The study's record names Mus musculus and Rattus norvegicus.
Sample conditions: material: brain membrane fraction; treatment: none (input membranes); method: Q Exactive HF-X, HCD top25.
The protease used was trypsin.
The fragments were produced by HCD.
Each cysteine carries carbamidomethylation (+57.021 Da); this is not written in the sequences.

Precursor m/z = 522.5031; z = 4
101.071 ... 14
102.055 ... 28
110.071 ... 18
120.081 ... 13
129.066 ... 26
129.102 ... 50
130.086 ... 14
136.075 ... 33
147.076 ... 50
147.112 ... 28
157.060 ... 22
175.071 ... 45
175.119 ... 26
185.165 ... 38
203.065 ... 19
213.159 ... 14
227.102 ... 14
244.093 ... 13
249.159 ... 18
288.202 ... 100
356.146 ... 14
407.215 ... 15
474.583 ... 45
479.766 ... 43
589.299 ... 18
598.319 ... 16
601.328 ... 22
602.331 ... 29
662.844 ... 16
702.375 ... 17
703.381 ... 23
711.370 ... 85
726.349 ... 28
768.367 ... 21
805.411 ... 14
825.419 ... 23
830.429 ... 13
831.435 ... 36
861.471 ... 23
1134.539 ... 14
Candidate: SSSDTSTPEELKVHEGDLR, almost certain
Share of listed intensity explained: 52% | Bonds covered: 9 of 18 | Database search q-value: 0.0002 | Measured neutral mass: 2085.983 Da
Fragment assignments:
* 175.119 = y1
* 288.202 = y2
* 726.349 = y6
* 825.419 = y7
* 598.319 = y10^2
* 662.844 = y11^2
* 711.370 = y12^2
* 474.583 = y12^3
* 805.411 = y14^2
* 175.071 = b2
* 157.060 = b2-H2O
* 244.093 = b3-H2O
* 147.076 = a2
* 203.065 = SD internal
* 227.102 = PE internal
* 356.146 = PEE internal
* 102.055 = imm(E)
* 110.071 = imm(H)